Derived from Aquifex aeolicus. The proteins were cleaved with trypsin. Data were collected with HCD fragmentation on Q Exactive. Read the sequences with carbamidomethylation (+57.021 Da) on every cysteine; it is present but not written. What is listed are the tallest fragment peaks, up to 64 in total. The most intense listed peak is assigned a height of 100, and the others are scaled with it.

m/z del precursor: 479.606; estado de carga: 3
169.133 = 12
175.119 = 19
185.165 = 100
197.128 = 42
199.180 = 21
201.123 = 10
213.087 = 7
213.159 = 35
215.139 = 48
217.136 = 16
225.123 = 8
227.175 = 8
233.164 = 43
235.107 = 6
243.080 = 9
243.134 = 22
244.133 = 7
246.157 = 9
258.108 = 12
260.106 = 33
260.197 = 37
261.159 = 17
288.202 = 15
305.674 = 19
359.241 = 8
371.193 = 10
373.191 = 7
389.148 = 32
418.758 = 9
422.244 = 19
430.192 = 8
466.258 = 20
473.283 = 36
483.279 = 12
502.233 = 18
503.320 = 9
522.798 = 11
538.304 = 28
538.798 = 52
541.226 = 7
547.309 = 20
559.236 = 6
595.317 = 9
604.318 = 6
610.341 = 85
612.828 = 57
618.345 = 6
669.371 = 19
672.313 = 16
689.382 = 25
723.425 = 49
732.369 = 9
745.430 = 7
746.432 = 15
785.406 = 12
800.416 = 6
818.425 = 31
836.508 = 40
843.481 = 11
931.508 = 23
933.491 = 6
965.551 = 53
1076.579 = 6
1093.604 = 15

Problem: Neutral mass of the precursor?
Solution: 1435.796 Da, calculated as (m/z − 1.00728) × 3.

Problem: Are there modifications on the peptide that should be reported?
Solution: The answer is no.

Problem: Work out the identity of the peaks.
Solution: y1 at 175.119, a2 at 185.165, internal-LI-CO at 199.180, b2 at 213.159, internal-EL-CO at 215.139, internal-EL-H2O at 225.123, internal-LI at 227.175, internal-EL at 243.134, y2 at 246.157, internal-QE at 258.108, internal-MQ at 260.106, y5^2 at 305.674, y3 at 359.241, internal-QEL at 371.193, internal-LMQ at 373.191, internal-MQE at 389.148, y7^2 at 418.758, y4 at 473.283, y8^2 at 483.279, internal-LMQE at 502.233, y9-H2O^2 at 538.304, y9-NH3^2 at 538.798, y9^2 at 547.309, y10-NH3^2 at 604.318, y5 at 610.341, y10^2 at 612.828, y11^2 at 669.371, y6 at 723.425, y7 at 836.508, y8 at 965.551, y9-NH3 at 1076.579, y9 at 1093.604

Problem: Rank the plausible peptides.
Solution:
1) VLMQELIHNIAR [confident, 99%]

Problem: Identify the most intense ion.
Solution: The m/z 185.165 peak is a2, meaning the first 2 residues (VL), charge 1+, minus CO.